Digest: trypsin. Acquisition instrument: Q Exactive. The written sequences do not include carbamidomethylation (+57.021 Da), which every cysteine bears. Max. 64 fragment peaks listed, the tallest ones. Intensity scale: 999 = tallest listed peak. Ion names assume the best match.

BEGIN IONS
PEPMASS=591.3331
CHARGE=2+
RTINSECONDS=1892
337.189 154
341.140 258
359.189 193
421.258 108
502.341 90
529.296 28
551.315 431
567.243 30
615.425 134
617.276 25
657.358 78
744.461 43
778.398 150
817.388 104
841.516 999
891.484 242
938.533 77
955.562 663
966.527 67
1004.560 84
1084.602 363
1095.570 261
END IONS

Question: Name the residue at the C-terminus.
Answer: Arginine (R).

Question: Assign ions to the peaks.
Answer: 502.341: y_4; 615.425: y_5 +I; 744.461: y_6 +E; 841.516: y_7 +P; 421.258: y_7++; 955.562: y_8 +N; 1084.602: y_9 +E; 341.140: b_3 +PEN; 567.243: b_5 +PE; 938.533: y_8-NH3

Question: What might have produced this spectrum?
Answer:
- PENPEITIIR [firm]

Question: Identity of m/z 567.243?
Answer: Ion: b_5. m/z: 567.243. Corresponds to the first 5 residues (PENPE), charge 1+.

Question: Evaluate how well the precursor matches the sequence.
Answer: Since the calculated m/z is 591.3299, the error works out to +5.5 ppm.

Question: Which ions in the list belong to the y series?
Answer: y4, y5, y6, y7, y8 and y9.